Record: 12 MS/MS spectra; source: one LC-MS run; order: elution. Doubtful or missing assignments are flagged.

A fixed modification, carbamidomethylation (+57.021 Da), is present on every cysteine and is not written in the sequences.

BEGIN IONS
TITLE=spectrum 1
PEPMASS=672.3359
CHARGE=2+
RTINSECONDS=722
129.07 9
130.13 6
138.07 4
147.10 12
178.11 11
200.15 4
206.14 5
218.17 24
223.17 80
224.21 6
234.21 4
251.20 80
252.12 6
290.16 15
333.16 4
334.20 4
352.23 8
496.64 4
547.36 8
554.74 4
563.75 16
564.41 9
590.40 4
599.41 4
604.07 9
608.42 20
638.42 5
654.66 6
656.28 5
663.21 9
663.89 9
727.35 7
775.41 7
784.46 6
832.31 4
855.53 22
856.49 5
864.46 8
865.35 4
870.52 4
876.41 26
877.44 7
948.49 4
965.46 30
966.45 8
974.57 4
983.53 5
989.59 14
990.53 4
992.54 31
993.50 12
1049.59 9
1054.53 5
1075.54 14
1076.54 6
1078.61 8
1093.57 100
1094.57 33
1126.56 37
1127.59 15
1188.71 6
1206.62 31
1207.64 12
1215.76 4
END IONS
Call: HLTHAQSTLDAK and a sodium ion in place of a proton (+21.982 Da), position not fixed by the fragments
Confidence: 90%
Alternatives: none found
Fragment annotation: y1-H2O 129.07, y1 147.10, y2-H2O 200.15, y2 218.17, a2 223.17, b2-NH3 234.21, b2 251.20, b3 352.23, y10 2+ 547.36, b10 2+ 563.75, y11 2+ 604.07, y6-H2O 638.42, y6 656.28, parent-H2O 2+ 663.21, b7 775.41, y7 784.46, y8 855.53, y8 iso1 856.49, b8 876.41, b8 iso1 877.44, y9-H2O 974.57, b9 989.59, b9 iso1 990.53, y9 992.54, y9 iso1 993.50, y10-H2O 1075.54, y10 1093.57, y10 iso1 1094.57, b10 1126.56, b10 iso1 1127.59, y11-H2O 1188.71, y11 1206.62, y11 iso1 1207.64

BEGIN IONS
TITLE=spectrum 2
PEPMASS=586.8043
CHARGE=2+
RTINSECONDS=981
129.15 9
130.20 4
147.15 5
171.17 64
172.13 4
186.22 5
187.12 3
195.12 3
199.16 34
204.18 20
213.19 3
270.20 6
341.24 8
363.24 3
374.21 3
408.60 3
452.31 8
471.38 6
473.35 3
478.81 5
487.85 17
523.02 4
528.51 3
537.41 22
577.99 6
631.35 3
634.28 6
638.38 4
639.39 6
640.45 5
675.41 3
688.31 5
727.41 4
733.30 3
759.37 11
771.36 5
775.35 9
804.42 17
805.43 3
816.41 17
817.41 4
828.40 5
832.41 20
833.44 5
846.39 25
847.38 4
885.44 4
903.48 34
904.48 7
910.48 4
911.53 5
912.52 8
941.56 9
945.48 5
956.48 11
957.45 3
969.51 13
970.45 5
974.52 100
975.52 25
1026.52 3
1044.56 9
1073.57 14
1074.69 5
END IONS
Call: VVASGPGLEHGK + a sodium ion in place of a proton (+21.982 Da) (site open)
Confidence: 90%
Alternatives: none found
Fragment annotation: y1-H2O 129.15, y1 147.15, a2 171.17, y2-H2O 186.22, b2 199.16, y2 204.18, b3 270.20, y3 341.24, y9 2+ 452.31, y10 2+ 487.85, y11 2+ 537.41, parent-H2O 2+ 577.99, y7 759.37, a9 804.42, y8 816.41, y8 iso1 817.41, b9 832.41, b9 iso1 833.44, y9-H2O 885.44, y9 903.48, y9 iso1 904.48, a10 941.56, y10-H2O 956.48, b10 969.51, b10 iso1 970.45, y10 974.52, y10 iso1 975.52, b11 1026.52, y11 1073.57, y11 iso1 1074.69

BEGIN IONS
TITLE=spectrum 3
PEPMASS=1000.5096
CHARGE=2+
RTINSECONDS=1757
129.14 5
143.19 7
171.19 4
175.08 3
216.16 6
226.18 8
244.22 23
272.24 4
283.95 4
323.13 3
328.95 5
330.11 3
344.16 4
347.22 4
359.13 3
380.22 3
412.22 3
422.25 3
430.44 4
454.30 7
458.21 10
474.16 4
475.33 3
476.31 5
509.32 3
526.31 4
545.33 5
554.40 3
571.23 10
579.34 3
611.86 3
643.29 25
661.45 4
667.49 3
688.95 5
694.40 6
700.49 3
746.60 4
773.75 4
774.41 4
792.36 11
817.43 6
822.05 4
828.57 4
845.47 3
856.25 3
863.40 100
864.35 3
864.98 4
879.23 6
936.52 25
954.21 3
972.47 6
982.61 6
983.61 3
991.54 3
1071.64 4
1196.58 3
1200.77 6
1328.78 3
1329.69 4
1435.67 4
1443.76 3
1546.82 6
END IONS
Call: no confident match

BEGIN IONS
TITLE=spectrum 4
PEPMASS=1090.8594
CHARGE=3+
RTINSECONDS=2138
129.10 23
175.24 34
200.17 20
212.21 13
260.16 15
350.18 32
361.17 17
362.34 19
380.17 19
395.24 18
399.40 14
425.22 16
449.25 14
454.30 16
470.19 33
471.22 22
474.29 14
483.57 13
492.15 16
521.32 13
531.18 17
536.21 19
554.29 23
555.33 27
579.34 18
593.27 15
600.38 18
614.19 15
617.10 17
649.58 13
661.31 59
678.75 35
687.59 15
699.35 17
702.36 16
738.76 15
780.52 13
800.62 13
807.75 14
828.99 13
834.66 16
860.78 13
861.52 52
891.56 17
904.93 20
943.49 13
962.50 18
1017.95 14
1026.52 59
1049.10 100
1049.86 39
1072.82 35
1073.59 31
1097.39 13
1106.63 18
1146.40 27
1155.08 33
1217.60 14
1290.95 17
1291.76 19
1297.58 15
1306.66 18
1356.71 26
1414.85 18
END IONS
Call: GAQGEPHDVAPN[Deamidated]GPSAGGLAIPQSSSSSSRPPTR
Confidence: 90%
Alternatives: none found
Mods: deamidation on N12; Intensity explained: 27%
Fragment annotation: b2 129.10, y1 175.24, b5-H2O 425.22, y4 470.19, y13 2+ 687.59, y7 800.62, b9 891.56, b10 962.50, y22 2+ 1049.10, y23 2+ 1106.63, y24 2+ 1155.08, y27 2+ 1297.58, y13-NH3 1356.71, y29 2+ 1414.85

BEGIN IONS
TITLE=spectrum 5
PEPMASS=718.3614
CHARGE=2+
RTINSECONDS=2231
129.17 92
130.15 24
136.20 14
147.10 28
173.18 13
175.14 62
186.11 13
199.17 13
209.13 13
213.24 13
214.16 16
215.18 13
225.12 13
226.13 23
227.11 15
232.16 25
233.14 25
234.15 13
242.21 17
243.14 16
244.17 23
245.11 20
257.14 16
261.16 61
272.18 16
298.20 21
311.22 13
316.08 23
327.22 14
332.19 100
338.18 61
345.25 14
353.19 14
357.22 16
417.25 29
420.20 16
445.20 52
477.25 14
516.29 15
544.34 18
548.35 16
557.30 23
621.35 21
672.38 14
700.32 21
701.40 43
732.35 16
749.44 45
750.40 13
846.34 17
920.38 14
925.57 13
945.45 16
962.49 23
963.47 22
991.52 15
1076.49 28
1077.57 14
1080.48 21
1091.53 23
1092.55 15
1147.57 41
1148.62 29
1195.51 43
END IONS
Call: unidentified

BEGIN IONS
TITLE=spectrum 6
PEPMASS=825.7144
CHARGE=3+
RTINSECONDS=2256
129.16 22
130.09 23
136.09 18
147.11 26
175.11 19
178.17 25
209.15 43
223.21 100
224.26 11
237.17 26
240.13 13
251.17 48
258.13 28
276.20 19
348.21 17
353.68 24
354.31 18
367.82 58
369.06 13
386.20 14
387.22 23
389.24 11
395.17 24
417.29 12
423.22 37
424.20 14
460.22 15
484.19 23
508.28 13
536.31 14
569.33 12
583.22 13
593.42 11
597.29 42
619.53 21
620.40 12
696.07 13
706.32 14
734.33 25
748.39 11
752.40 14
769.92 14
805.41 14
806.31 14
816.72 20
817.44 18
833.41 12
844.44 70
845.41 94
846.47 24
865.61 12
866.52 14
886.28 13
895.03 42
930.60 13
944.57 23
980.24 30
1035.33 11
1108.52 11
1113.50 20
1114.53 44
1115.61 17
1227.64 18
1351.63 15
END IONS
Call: HIDCAHVYQNENEVGVAIQEK with a sodium ion in place of a proton (+21.982 Da) (unlocalised)
Confidence: 90%
Alternatives: none found
Fragment annotation: y1-H2O 129.16, Y immonium 136.09, y1 147.11, a2 223.21, b2 251.17, y2-H2O 258.13, y2 276.20, b3-H2O 348.21, b6 2+ 367.82, y3-H2O 386.20, y3-NH3 387.22, b7 2+ 417.29, b4-H2O 508.28, b5 597.29, y11 2+ 619.53, a6 706.32, b6 734.33, a7 805.41, b13 2+ 816.72, b7 833.41, b14 2+ 866.52, b15 2+ 895.03, b16 2+ 944.57, b17 2+ 980.24, y10 1108.52, y12 1351.63

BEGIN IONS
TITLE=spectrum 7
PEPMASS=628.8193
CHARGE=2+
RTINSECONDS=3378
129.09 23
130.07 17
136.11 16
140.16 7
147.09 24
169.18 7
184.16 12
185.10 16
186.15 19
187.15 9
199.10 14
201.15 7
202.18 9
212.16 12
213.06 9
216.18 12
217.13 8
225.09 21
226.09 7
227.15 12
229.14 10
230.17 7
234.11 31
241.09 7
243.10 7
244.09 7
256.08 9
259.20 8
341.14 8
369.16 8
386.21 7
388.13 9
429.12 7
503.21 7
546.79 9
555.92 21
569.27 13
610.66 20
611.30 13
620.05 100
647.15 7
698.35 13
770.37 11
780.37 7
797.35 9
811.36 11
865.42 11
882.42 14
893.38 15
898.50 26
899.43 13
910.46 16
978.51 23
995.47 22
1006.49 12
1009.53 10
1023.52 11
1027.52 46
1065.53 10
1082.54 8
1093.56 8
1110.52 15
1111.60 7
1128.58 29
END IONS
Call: QTESLESLLSK with a sodium ion in place of a proton (+21.982 Da) (unlocalised)
Confidence: 90%
Alternatives: none found
Fragment annotation: y1-H2O 129.09, y1 147.09, a2 202.18, b2-H2O 212.16, y2-H2O 216.18, y2 234.11, b3-H2O 341.14, b4-NH3 429.12, parent-H2O 2+ 620.05, y6 698.35, b7-NH3 780.37, b7 797.35, y7 811.36, a8 882.42, b8-NH3 893.38, y8 898.50, y8 iso1 899.43, b8 910.46, a9 995.47, b9-NH3 1006.49, y9-H2O 1009.53, b9 1023.52, y9 1027.52, a10 1082.54, b10-NH3 1093.56, b10 1110.52, y10 1128.58

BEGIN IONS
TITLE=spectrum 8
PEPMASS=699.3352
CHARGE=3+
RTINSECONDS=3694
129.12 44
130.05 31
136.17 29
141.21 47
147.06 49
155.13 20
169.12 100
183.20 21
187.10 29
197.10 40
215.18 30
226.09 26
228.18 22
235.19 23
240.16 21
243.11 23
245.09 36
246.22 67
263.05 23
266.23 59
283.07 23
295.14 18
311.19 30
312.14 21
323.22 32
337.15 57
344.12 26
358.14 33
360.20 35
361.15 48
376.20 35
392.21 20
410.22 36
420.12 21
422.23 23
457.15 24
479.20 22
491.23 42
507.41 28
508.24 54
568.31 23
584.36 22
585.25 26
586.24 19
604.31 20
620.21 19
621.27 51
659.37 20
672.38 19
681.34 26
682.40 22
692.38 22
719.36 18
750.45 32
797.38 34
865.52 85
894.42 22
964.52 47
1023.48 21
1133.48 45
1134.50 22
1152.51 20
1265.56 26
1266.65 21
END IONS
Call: AGPPVYFVLEEGHDYTSSK
Confidence: 99%
Alternatives: none found
Mods: none; Intensity explained: 17%
Fragment annotation: b2 129.12, Y immonium 136.17, y1 147.06, b3 226.09, a4 295.14, b4 323.22, y4 or b5 422.23, y5 or b6 585.25, y8 894.42, y9 1023.48, y10 1152.51, y11 1265.56, y11 iso1 1266.65

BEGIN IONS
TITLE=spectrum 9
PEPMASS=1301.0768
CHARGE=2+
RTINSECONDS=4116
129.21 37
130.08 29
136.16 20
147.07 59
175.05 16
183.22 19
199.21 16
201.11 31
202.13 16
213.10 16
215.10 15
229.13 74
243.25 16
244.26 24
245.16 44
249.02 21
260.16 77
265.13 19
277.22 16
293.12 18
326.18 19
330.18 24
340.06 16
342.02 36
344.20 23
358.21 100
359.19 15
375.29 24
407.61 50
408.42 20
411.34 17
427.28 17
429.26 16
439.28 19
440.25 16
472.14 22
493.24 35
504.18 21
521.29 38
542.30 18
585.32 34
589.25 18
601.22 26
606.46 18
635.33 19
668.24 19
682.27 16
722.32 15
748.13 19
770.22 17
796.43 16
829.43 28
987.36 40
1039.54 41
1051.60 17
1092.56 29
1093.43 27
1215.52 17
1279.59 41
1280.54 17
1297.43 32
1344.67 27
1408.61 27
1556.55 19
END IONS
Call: LDEYLNSPLPDEIDENSMEDIK + a sodium ion in place of a proton (+21.982 Da) (site open)
Confidence: 90%
Alternatives: none found
Fragment annotation: y1-H2O 129.21, Y immonium 136.16, y1 147.07, a2 201.11, b2 229.13, y2-NH3 243.25, y2 260.16, a3 330.18, b3-H2O 340.06, b3 358.21, b3 iso1 359.19, y3 375.29, a4 493.24, y4 504.18, b4 521.29, a5 606.46, y5 635.33, y6 722.32, b6 748.13, y8 987.36, y10 1215.52, y11 1344.67, y13 1556.55

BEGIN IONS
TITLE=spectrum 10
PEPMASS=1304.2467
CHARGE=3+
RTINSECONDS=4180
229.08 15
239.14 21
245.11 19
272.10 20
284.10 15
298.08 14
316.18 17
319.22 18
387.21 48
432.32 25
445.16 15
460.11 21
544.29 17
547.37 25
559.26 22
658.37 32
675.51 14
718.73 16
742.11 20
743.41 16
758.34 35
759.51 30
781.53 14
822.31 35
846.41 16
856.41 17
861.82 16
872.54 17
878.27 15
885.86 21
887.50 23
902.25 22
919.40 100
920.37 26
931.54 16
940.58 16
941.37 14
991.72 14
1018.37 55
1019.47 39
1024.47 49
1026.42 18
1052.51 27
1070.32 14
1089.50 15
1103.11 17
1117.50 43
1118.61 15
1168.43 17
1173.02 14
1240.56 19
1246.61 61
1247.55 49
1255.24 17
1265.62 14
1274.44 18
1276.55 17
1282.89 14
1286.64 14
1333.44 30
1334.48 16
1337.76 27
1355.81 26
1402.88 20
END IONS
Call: RDDSNESDVVESLDEIYHTGTFAQIHEM[Oxidation]QDLGDK isolated at M+1
Confidence: 98%
Alternatives: none found
Mods: oxidation on M28; Intensity explained: 50%
Fragment annotation: y2-NH3 245.11, b2 272.10, y3 319.22, b3 387.21, y4 432.32, y5 547.37, b10 2+ 559.26, y6-NH3 or b12-H2O 2+ 658.37, y6 675.51, b14 2+ 781.53, y7 or y21 3+ 822.31, b8 919.40, b8 iso1 920.37, b9 1018.37, b9 iso1 1019.47, b18 2+ 1052.51, a10 1089.50, b19 2+ 1103.11, b10 1117.50, b10 iso1 1118.61, b21-H2O 2+ 1173.02, b11 1246.61, b11 iso1 1247.55, b25-H2O 2+ 1402.88

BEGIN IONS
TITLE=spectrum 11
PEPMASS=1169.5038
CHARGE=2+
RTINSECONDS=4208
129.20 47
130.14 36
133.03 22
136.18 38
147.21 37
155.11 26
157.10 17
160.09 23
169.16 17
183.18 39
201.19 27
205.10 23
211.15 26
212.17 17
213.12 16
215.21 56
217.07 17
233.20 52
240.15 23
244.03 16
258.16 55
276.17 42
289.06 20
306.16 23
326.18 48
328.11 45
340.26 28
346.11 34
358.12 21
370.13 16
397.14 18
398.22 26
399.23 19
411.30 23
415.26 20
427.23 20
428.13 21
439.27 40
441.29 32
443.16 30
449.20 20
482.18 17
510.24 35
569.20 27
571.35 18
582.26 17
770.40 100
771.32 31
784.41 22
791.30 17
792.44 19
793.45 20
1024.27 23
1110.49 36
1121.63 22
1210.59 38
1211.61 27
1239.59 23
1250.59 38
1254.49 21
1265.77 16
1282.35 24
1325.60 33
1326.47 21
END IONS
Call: no confident match

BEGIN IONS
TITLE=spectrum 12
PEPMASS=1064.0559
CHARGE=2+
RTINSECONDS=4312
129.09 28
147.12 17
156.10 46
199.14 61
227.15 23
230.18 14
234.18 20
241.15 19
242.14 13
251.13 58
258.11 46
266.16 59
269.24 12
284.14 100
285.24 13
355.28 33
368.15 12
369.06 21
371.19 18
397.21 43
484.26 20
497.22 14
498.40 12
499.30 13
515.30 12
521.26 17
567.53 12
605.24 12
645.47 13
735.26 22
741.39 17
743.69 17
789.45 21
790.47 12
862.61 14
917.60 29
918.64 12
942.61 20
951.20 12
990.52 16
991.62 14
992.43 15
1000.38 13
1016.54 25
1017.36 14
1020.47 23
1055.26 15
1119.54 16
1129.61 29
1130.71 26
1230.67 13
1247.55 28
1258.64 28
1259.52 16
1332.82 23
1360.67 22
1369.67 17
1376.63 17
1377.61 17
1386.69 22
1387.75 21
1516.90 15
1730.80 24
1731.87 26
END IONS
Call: LIQEQEQELVGALAADLHK plus a sodium ion in place of a proton (+21.982 Da), site not determined
Confidence: 90%
Alternatives: none found
Fragment annotation: y1-H2O 129.09, y1 147.12, a2 199.14, b2 227.15, y2-H2O 266.16, y2 284.14, b3 355.28, y3 397.21, b4 484.26, y5 605.24, b6 741.39, y7 789.45, y7 iso1 790.47, y9 917.60, y9 iso1 918.64, y17 2+ 951.20, y10 1016.54, y10 iso1 1017.36, parent-H2O 2+ 1055.26, y11 1129.61, y12 1258.64, y12 iso1 1259.52, y13-NH3 1369.67, y13 1386.69, y13 iso1 1387.75, b16 1730.80, b16 iso1 1731.87

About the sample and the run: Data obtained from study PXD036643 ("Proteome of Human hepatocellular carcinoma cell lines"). Derived from Homo sapiens. Cells lysed in T-PER with sonication, FASP trypsin digestion, high-pH reversed-phase tip fractionation into six fractions; nanoLC C18 80-min gradient on Orbitrap Fusion Lumos, DDA with HCD and ion-trap MS2. Conditions of this sample: run type: fraction series; strain: HCCLM3; material: cultured cells; health: hepatocellular carcinoma; medium: DMEM with 10% fetal bovine serum; extract: whole-cell lysate tryptic peptides, high-pH reversed-phase fractionated; fraction: 3. Digestion: trypsin. Fragmentation technique: HCD. Fragment tolerance: 0.5 m/z.